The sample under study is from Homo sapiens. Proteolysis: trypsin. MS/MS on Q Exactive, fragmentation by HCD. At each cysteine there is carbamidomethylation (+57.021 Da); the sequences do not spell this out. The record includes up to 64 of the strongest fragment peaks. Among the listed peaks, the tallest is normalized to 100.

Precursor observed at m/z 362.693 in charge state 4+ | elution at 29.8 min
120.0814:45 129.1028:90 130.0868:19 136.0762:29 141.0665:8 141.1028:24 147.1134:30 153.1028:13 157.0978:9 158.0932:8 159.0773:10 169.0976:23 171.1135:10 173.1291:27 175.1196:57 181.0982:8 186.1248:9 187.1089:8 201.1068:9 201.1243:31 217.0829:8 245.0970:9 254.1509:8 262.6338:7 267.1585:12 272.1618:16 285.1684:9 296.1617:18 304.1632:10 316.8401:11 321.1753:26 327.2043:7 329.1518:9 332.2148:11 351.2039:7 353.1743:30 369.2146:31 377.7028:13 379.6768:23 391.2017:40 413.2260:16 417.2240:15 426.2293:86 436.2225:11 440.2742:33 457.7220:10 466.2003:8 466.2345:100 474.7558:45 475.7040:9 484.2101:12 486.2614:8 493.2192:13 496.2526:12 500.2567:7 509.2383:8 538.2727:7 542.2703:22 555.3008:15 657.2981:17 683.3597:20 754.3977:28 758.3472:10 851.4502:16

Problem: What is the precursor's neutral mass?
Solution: Neutral mass = 4 × (m/z − 1.00728) = 1446.743 Da.

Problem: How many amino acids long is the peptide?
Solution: 13 amino acid residues.

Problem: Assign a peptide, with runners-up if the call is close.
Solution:
  TVAPMPPAQDHKR: 0.99

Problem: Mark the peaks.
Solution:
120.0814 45 unknown
129.1028 90 unknown
130.0868 19 unknown
136.0762 29 unknown
141.0665 8 unknown
141.1028 24 int AP-CO
147.1134 30 unknown
153.1028 13 unknown
157.0978 9 unknown
158.0932 8 y1-NH3+
159.0773 10 unknown
169.0976 23 int AP
171.1135 10 int VA
173.1291 27 a2+
175.1196 57 y1+
181.0982 8 unknown
186.1248 9 unknown
187.1089 8 unknown
201.1068 9 unknown
201.1243 31 b2+
217.0829 8 unknown
245.0970 9 unknown
254.1509 8 b3-H2O+
262.6338 7 unknown
267.1585 12 unknown
272.1618 16 b3+
285.1684 9 unknown
296.1617 18 unknown
304.1632 10 unknown
316.8401 11 y8+++
321.1753 26 unknown
327.2043 7 unknown
329.1518 9 unknown
332.2148 11 unknown
351.2039 7 b4-H2O+
353.1743 30 unknown
369.2146 31 b4+
377.7028 13 y6++
379.6768 23 unknown
391.2017 40 unknown
413.2260 16 unknown
417.2240 15 y7-H2O++
426.2293 86 y7++
436.2225 11 unknown
440.2742 33 y3+
457.7220 10 unknown
466.2003 8 unknown
466.2345 100 unknown
474.7558 45 y8++
475.7040 9 unknown
484.2101 12 unknown
486.2614 8 unknown
493.2192 13 unknown
496.2526 12 unknown
500.2567 7 b5+
509.2383 8 int PPAQD
538.2727 7 y4-NH3+
542.2703 22 unknown
555.3008 15 y4+
657.2981 17 unknown
683.3597 20 y5+
754.3977 28 y6+
758.3472 10 unknown
851.4502 16 y7+